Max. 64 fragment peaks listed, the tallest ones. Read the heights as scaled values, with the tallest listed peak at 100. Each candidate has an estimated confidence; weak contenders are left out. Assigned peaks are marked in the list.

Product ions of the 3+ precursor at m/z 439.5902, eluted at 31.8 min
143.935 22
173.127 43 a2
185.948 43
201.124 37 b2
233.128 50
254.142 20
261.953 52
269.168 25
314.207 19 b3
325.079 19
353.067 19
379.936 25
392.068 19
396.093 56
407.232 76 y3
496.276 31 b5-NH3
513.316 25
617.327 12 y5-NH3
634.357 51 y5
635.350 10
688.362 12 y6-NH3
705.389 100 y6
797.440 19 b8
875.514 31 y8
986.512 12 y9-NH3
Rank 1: SLLQAVANLPYK (prob. 0.99)
Bonds covered: 7 of 11 | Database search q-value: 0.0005 | Source protein: Collagen alpha-1(XII) chain (Col12a1, Q60847) | Organism: Mus musculus | Observed mass: 1315.749 Da

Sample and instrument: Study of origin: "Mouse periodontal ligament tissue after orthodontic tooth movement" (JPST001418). Origin (species): Mus musculus. PFA-fixed, EDTA-decalcified cryosections, laser microdissection; SDS extraction, in-gel trypsin digestion; nanoLC C18 40-min gradient on TripleTOF 5600+, data-dependent acquisition, triplicate injections; Mascot search, spectral counting. Experimental condition: strain: C57BL/6J; material: periodontal ligament, distal side (tension); treatment: none (contralateral control molar); time: 14 days. The protease here was trypsin. The mass spectrometer was TripleTOF 5600.